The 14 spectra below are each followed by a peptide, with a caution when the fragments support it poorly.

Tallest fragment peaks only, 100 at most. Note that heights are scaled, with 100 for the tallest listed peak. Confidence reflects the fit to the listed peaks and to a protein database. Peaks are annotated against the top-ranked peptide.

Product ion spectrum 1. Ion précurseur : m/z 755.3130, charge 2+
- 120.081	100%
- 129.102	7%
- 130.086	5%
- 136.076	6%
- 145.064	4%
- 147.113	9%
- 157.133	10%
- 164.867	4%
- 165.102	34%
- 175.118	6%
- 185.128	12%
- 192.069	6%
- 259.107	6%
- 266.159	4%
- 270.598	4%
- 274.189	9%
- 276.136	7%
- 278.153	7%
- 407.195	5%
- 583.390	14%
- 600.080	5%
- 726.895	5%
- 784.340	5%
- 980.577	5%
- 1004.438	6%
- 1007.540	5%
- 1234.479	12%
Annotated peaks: no assignments
Potential peptides: not identified
Neutral mass: 1508.611 Da

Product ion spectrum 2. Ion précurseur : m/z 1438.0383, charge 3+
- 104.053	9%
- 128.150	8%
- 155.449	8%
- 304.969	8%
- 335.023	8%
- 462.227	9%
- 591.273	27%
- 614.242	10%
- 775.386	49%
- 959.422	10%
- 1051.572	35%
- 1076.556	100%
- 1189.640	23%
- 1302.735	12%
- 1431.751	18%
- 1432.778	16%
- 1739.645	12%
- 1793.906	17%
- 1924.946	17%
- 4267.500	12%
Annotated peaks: 462.227: y4; 591.273: y5; 775.386: y7; 1076.556: y10; 1189.640: y11; 1302.735: y12; 1431.751: y13; 1051.572: b10; 614.242: internal PGDNTE; 104.053: immonium M
Potential peptides: {"TTDVTGIIHLPEGVEMVMPGDNTEMNVELISTIAIEEGTR": "tentative"}
Neutral mass: 4311.093 Da

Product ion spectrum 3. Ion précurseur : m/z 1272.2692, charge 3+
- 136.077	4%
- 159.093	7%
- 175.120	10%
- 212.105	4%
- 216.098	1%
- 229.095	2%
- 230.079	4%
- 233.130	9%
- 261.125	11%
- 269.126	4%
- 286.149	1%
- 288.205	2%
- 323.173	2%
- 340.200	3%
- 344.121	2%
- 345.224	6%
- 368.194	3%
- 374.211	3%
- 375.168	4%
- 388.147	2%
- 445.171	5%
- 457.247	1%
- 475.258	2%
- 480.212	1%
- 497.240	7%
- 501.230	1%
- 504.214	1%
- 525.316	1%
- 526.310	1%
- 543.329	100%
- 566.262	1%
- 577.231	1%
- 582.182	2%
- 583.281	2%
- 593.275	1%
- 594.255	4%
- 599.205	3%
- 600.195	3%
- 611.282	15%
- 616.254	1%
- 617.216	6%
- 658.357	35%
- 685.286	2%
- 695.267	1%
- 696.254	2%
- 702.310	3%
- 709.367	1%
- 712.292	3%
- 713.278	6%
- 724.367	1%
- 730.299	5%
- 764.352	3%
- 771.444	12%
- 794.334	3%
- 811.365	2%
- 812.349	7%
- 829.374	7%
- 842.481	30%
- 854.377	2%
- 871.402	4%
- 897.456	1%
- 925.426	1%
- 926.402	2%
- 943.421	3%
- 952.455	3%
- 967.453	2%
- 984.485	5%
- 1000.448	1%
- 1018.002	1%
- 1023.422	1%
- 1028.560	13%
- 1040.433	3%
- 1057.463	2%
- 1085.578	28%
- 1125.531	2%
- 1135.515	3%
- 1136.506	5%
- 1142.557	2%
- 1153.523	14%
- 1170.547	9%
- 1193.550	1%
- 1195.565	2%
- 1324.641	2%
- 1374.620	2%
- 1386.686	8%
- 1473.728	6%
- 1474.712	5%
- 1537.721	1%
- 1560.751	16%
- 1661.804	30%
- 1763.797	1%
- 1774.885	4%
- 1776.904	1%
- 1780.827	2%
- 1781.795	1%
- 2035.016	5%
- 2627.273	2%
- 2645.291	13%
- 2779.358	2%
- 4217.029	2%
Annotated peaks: 175.120: y1; 288.205: y2; 345.224: y3; 543.329: y5; 658.357: y6; 771.444: y7; 842.481: y8; 1028.560: y9; 1085.578: y10; 1386.686: y12; 1473.728: y13; 1560.751: y14; 1661.804: y15; 1774.885: y16; 2035.016: y18; 1018.002: y18^2+; 2645.291: y24; 230.079: b2; 344.121: b3; 445.171: b4; 617.216: b6; 730.299: b7; 829.374: b8; 943.421: b9; 1000.448: b10; 1057.463: b11; 1170.547: b12; 1537.721: b16; 1780.827: b18; 525.316: y5-H2O; 526.310: y5-NH3; 2627.273: y24-H2O; 599.205: b6-H2O; 600.195: b6-NH3; 712.292: b7-H2O; 713.278: b7-NH3; 811.365: b8-H2O; 812.349: b8-NH3; 926.402: b9-NH3; 1040.433: b11-NH3; 1153.523: b12-NH3; 1763.797: b18-NH3; 702.310: a7; 1142.557: a12; 212.105: internal PN; 216.098: internal NT; 229.095: internal NGG; 233.130: internal PY-CO; 261.125: internal PY; 269.126: internal PNG; 368.194: internal PNGV; 374.211: internal PYI; 375.168: internal NPY; 388.147: internal DNTG; 475.258: internal PYIT; 497.240: internal PNGVE; 501.230: internal WGWA; 504.214: internal ENPY; 611.282: internal PNGVEN; 136.077: immonium Y; 159.093: immonium W
Potential peptides: {"NDNTGDIVNGGLPNGVENPYITSSDWGWAIDPTGLR": "confident"}
Formula: C166H248N46O58 | Calculated mass: 3813.7871 Da | Precursor error: -0.3 ppm | Protein match: Aryl-phospho-beta-D-glucosidase BglA (bglA, P42973) | Neutral mass: 3813.786 Da | Order not shown by the fragments: N1-D2, G5-D6, P13-V16, E17-N18, P19-Y20, D25-W26, P32-T33

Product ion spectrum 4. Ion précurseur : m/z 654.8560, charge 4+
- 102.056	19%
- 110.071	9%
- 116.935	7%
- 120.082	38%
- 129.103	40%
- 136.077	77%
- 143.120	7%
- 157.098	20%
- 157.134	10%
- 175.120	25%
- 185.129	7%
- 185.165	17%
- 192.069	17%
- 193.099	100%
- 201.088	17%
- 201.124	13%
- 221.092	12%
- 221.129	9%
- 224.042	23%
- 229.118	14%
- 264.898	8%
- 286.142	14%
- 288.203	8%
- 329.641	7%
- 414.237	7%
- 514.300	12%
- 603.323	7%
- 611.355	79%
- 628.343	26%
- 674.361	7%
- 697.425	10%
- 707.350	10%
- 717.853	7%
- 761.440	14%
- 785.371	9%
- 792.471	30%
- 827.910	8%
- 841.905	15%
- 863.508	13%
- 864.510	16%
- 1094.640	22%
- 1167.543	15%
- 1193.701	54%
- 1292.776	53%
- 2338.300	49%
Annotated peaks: no assignments
Potential peptides: not identified
Neutral mass: 2615.395 Da

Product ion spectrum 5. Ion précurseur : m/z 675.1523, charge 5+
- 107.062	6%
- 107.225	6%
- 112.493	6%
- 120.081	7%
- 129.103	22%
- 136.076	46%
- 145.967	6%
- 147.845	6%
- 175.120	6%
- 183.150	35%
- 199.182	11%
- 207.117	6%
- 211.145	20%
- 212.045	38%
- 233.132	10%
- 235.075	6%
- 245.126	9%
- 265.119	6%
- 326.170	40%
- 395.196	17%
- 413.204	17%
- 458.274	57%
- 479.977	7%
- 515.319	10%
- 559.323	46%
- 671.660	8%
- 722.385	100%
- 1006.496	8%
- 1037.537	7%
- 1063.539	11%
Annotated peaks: no assignments
Potential peptides: unidentified
Neutral mass: 3370.725 Da

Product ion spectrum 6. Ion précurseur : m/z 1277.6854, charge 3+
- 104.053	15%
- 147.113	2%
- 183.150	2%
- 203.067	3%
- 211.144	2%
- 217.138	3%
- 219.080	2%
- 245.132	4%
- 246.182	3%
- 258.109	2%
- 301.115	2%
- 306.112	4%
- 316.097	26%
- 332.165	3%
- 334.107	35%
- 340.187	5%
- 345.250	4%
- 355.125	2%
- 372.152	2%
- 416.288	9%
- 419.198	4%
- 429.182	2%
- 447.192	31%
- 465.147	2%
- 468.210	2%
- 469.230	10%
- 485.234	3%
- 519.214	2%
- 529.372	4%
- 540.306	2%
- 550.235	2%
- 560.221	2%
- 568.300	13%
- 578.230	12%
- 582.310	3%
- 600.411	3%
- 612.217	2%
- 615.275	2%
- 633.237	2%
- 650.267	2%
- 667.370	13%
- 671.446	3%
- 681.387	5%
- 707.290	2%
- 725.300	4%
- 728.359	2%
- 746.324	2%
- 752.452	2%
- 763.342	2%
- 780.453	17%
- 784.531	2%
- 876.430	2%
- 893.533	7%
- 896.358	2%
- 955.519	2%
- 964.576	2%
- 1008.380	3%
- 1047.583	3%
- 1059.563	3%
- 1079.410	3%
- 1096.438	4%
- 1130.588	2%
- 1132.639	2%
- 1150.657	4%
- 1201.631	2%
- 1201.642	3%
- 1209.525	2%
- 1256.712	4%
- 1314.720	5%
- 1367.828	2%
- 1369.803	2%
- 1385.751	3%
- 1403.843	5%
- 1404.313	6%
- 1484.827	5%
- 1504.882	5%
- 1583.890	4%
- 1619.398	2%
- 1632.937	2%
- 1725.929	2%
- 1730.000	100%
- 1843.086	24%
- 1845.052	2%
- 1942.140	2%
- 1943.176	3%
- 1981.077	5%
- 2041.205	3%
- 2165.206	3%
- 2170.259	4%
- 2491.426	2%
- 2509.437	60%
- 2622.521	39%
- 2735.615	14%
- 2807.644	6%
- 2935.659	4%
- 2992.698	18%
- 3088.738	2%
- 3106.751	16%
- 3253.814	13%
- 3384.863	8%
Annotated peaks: 147.113: y1; 246.182: y2; 345.250: y3; 416.288: y4; 529.372: y5; 600.411: y6; 671.446: y7; 784.531: y8; 1367.828: y13; 1504.882: y14; 1632.937: y16; 1730.000: y17; 1843.086: y18; 1942.140: y19; 2041.205: y20; 2170.259: y21; 2509.437: y24; 2622.521: y25; 2735.615: y26; 1403.843: y27^2+; 2935.659: y28; 2992.698: y29; 3106.751: y30; 3253.814: y31; 3384.863: y32; 203.067: b2; 334.107: b3; 447.192: b4; 578.230: b5; 725.300: b6; 896.358: b8; 1096.438: b10; 1209.525: b11; 2491.426: y24-H2O; 3088.738: y30-H2O; 316.097: b3-H2O; 429.182: b4-H2O; 560.221: b5-H2O; 707.290: b6-H2O; 1008.380: b9-NH3; 1079.410: b10-NH3; 306.112: a3; 419.198: a4; 550.235: a5; 183.150: internal LP-CO; 211.144: internal LP; 217.138: internal MI-CO; 219.080: internal SM; 245.132: internal MI; 258.109: internal GEA; 301.115: internal NGE; 332.165: internal SMI; 340.187: internal PLE; 372.152: internal NGEA; 469.230: internal PLEE; 568.300: internal PLEEV; 667.370: internal PLEEVV; 104.053: immonium M
Potential peptides: {"DSMIMFNGEAILPLEEVVLPGAHNLENILAAIAVVK": "confident"}
Formula: C173H284N42O51S2 | Calculated mass: 3830.0362 Da | Precursor error: -0.5 ppm | Protein match: UDP-N-acetylmuramoylalanine--D-glutamate ligase (murD, Q03522) | Neutral mass: 3830.034 Da | Order not shown by the fragments: D1-S2, P13-E15, G21-A22, N24-I28

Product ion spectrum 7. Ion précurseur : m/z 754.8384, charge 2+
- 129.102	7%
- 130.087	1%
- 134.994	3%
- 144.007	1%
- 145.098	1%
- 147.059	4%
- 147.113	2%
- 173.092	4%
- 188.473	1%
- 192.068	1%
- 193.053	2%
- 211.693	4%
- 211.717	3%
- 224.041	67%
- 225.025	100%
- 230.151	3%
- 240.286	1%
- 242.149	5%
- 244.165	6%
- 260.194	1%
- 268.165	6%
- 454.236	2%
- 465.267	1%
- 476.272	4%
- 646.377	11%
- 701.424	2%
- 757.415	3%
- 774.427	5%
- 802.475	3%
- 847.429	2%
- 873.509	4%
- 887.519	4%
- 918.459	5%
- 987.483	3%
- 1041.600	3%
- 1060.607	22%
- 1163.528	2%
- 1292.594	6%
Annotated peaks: no assignments
Potential peptides: unknown
Neutral mass: 1507.662 Da

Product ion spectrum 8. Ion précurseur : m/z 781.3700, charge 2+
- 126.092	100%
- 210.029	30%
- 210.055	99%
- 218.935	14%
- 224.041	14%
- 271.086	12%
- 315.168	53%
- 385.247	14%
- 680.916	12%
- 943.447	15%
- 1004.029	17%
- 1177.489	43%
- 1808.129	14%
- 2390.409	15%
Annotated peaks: 1177.489: y11; 385.247: b4
Potential peptides: {"LGITPEASDEDGTTR": "tentative"}
Neutral mass: 1560.725 Da

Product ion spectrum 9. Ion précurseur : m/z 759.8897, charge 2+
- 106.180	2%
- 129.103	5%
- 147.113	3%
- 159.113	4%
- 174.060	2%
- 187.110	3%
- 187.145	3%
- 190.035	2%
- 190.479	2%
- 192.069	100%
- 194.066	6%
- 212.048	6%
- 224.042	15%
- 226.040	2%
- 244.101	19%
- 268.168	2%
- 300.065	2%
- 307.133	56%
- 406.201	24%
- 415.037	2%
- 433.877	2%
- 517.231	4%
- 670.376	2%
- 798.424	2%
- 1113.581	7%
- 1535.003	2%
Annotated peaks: no assignments
Potential peptides: unidentified
Neutral mass: 1517.765 Da

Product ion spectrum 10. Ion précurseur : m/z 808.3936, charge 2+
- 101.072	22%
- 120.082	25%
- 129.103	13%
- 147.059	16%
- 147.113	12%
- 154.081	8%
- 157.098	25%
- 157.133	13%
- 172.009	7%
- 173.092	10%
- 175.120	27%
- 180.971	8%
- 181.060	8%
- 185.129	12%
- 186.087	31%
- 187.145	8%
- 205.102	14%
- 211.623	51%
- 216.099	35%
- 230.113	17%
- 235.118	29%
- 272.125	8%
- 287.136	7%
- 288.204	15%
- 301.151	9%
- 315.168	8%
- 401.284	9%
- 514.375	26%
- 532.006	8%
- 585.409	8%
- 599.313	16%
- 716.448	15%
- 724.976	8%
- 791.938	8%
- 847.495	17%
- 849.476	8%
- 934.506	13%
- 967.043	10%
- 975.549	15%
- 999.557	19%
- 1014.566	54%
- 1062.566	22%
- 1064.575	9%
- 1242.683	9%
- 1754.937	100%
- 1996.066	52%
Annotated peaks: no assignments
Potential peptides: unassigned
Neutral mass: 1614.773 Da

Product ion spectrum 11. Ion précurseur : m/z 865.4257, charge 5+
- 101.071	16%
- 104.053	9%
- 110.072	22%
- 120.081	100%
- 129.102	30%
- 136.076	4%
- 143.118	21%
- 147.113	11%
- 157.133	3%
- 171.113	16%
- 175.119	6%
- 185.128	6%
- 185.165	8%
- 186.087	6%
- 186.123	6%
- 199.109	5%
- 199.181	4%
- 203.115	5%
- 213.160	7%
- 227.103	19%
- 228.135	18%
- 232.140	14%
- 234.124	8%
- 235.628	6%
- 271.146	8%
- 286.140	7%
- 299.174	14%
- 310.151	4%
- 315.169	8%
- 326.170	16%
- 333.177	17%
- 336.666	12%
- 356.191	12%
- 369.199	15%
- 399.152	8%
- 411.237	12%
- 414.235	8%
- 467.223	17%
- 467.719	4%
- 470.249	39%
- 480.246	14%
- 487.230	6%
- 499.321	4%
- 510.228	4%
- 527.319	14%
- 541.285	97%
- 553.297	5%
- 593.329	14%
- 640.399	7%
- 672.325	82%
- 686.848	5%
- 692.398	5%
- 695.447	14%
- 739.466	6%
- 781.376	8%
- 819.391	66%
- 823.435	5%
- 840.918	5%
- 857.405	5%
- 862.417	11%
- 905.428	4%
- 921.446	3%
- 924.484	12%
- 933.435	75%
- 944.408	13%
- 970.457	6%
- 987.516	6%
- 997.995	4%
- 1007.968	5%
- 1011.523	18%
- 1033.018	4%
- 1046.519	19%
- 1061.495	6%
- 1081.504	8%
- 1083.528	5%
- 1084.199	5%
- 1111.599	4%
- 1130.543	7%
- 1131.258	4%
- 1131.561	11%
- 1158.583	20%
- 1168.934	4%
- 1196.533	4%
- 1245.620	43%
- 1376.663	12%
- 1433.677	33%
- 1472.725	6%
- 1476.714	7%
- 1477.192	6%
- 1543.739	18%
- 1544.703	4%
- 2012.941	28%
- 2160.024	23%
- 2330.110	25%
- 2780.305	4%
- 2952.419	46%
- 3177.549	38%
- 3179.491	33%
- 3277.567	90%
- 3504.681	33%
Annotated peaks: 175.119: y1; 232.140: y2; 369.199: y3; 470.249: y4; 235.628: y4^2+; 541.285: y5; 271.146: y5^2+; 672.325: y6; 336.666: y6^2+; 819.391: y7; 933.435: y8; 467.223: y8^2+; 1046.519: y9; 1472.725: y13; 840.918: y15^2+; 1033.018: y19^2+; 186.123: b2; 315.169: b3; 414.235: b4; 527.319: b5; 640.399: b6; 739.466: b7; 2012.941: b18; 2160.024: b19; 2330.110: b21; 2952.419: b27; 1476.714: b27^2+; 3277.567: b30; 3504.681: b32; 199.109: b4-NH3^2+; 499.321: a5; 143.118: internal VA-CO; 157.133: internal AL-CO; 171.113: internal VA; 185.128: internal AL; 185.165: internal VI-CO; 213.160: internal VI; 227.103: internal PE; 228.135: internal IN; 286.140: internal GEV; 310.151: internal HAT; 326.170: internal PEV; 553.297: internal PEVIN; 104.053: immonium M; 110.072: immonium H; 120.081: immonium F
Potential peptides: {"KGEVIIVVDDEDRENEGDFVALAEHATPEVINFMATHGR": "confident"}
Formula: C187H292N52O64S | Calculated mass: 4322.0914 Da | Precursor error: +0.2 ppm | Protein match: Riboflavin biosynthesis protein RibBA (ribBA, P17620) | Neutral mass: 4322.092 Da | Order not shown by the fragments: K1-G2, V8-D18, L22-E24, H25-A26, P28-V30

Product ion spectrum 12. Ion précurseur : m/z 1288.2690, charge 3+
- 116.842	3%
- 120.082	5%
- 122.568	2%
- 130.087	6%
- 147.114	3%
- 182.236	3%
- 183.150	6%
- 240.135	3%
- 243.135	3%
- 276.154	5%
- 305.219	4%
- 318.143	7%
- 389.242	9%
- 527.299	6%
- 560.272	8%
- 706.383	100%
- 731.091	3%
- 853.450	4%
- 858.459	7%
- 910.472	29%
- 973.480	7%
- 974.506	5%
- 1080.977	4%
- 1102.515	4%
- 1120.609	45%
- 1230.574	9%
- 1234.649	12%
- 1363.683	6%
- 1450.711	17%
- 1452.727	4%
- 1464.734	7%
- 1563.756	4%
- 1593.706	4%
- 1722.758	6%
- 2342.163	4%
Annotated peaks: 147.114: y1; 276.154: y2; 389.242: y3; 706.383: y6; 853.450: y7; 910.472: y8; 1120.609: y10; 1234.649: y11; 1363.683: y12; 1450.711: y13; 527.299: b4; 858.459: b7; 973.480: b8; 1102.515: b9; 1230.574: b10; 1593.706: b13; 1722.758: b14; 130.087: y1-NH3; 243.135: internal IE; 318.143: internal PGY; 560.272: internal PGYLE; 120.082: immonium F
Potential peptides: {"QRIESLMDEQSFEEFNQGMLSENPLGFPGYLEK": "confident"}
Formula: C170H256N42O57S2 | Calculated mass: 3861.7866 Da | Precursor error: -0.4 ppm | Protein match: Acetyl-coenzyme A carboxylase carboxyl transferase subunit beta (accD, C0SP93) | Neutral mass: 3861.785 Da | Order not shown by the fragments: Q1-E4, S5-M7, S11-E13, F15-L20, P24-L25, P28-Y30

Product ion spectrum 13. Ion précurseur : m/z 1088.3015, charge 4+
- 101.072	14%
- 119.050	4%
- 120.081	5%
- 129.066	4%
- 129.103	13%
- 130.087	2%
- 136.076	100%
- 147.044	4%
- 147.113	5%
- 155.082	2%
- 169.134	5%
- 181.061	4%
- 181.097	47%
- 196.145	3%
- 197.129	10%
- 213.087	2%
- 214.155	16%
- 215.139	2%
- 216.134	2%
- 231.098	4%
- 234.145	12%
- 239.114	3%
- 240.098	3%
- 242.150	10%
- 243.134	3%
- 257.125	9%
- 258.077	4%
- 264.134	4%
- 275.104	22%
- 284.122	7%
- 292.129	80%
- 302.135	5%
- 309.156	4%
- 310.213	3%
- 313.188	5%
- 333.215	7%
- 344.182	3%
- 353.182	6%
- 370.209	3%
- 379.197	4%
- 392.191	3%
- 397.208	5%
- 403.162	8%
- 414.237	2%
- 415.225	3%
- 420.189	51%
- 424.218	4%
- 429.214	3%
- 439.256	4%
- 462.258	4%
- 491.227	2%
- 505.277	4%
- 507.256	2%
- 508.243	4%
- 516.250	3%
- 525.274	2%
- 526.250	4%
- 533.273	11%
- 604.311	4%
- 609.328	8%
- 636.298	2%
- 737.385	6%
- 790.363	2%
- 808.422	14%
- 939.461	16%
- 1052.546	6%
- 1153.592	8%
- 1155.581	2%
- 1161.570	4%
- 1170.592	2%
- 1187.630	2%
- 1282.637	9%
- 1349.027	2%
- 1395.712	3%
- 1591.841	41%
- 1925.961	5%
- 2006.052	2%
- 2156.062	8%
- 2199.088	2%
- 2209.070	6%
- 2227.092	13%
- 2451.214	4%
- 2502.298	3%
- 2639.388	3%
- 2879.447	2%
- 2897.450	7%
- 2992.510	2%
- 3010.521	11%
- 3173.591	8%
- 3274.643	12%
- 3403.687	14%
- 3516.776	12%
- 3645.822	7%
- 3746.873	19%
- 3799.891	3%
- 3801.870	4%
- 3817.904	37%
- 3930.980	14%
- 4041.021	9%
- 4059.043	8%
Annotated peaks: 147.113: y1; 234.145: y2; 333.215: y3; 462.258: y4; 609.328: y5; 737.385: y6; 808.422: y7; 939.461: y8; 1052.546: y9; 1153.592: y10; 1282.637: y11; 1395.712: y12; 1591.841: y14; 1187.630: y21^2+; 2502.298: y22; 2639.388: y23; 2897.450: y25; 3010.521: y26; 3173.591: y27; 3274.643: y28; 3403.687: y29; 3516.776: y30; 3645.822: y31; 3746.873: y32; 3817.904: y33; 3930.980: y34; 4059.043: y35; 292.129: b2; 420.189: b3; 533.273: b4; 604.311: b5; 129.103: y1-H2O; 130.087: y1-NH3; 216.134: y2-H2O; 2879.447: y25-H2O; 2992.510: y26-H2O; 3799.891: y33-H2O; 4041.021: y35-H2O; 275.104: b2-NH3; 403.162: b3-NH3; 516.250: b4-NH3; 264.134: a2; 392.191: a3; 505.277: a4; 169.134: internal PV-CO; 197.129: internal PV; 213.087: internal TE-H2O; 214.155: internal QI-CO; 215.139: internal TL; 231.098: internal TE; 242.150: internal QI; 243.134: internal EI; 257.125: internal QQ; 284.122: internal ATE-H2O; 302.135: internal ATE; 310.213: internal LPV; 313.188: internal QIA; 344.182: internal TEI; 370.209: internal QQI; 414.237: internal QIAT; 439.256: internal PVLE; 101.072: immonium Q; 120.081: immonium F; 136.076: immonium Y
Potential peptides: {"YQQIATEIETYIEEHQLQQGDKLPVLETLMAQFEVSK": "confident"}
Formula: C194H305N47O64S | Calculated mass: 4349.1777 Da | Precursor error: -0.2 ppm | Protein match: Uncharacterized HTH-type transcriptional regulator YydK (yydK, Q45591) | Neutral mass: 4349.177 Da | Order not shown by the fragments: Y1-Q2, L17-L23, P24-V25

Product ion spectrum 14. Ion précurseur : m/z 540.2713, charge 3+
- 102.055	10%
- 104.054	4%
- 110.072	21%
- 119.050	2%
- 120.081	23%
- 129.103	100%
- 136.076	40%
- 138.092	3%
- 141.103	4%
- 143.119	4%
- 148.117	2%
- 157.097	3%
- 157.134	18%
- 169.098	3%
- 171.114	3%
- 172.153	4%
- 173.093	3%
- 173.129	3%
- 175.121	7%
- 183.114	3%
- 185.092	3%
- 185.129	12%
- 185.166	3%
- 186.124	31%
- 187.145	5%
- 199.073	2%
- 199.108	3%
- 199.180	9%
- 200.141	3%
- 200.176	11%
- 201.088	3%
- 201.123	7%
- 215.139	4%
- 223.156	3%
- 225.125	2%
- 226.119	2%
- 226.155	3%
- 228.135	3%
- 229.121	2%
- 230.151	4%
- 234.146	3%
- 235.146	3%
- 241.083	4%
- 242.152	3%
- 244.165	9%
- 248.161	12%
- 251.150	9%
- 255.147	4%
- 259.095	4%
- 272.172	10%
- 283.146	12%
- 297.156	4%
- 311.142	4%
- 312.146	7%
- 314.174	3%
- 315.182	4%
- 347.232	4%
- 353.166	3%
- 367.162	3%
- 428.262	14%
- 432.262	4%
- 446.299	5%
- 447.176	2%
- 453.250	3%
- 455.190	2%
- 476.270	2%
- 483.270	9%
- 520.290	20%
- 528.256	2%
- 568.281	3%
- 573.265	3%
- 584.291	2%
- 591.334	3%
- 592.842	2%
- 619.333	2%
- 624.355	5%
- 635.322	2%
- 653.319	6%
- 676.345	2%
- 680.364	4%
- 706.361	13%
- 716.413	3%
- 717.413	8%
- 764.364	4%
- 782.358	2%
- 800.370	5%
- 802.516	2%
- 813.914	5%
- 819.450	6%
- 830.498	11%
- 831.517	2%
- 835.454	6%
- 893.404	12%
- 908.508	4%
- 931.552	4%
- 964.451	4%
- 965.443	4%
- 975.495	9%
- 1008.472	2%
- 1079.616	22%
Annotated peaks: 619.333: y5; 706.361: y6; 819.450: y7; 251.150: b2; 453.250: b4; 584.291: b5; 800.370: b7; 129.103: y1-H2O; 653.319: b6-H2O; 782.358: b7-H2O; 223.156: a2; 102.055: immonium E; 104.054: immonium M; 110.072: immonium H
Potential peptides: {"HLTTMSELSTEEIK": "fairly confident"}
Formula: C68H115N17O26S | Calculated mass: 1617.7920 Da | Precursor error: +0.1 ppm | Protein match: Aspartate carbamoyltransferase catalytic subunit (pyrB, P05654) | Neutral mass: 1617.792 Da | Order not shown by the fragments: H1-L2, S6-E7, T10-K14

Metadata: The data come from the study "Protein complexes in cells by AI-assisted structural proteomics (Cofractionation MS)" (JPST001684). Sampled organism(s): Bacillus subtilis subsp. subtilis str. 168. The digestion used trypsin. Mass spectrometer used: Q Exactive.